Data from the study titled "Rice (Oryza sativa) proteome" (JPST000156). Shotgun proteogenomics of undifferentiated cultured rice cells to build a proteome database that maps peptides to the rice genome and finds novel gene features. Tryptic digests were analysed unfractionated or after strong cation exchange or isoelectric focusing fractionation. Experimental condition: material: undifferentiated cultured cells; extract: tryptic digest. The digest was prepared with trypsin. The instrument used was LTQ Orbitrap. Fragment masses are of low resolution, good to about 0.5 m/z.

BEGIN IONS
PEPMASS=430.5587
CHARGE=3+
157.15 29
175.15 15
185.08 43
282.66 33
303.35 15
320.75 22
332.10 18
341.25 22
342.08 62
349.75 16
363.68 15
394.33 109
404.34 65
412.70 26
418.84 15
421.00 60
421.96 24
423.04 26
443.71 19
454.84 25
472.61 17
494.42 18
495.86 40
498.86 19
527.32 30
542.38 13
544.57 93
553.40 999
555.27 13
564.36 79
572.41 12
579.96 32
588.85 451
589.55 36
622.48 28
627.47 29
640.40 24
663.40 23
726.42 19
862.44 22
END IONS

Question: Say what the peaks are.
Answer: b2 (185.08), y4++ (282.66), y3 (404.34), y8++ (495.86), y9-H2O++ (544.57), y9++ (553.40), y4 (564.36), y10-H2O++ (579.96), y10++ (588.85), b6 (627.47), y5 (663.40), y7 (862.44)

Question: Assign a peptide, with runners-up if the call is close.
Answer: LADKAQVC[+57.0215]TQR (0.99)

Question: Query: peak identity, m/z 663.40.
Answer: The signal at m/z 663.40 is annotated y5: the last 5 residues (VCTQR), charge 1+.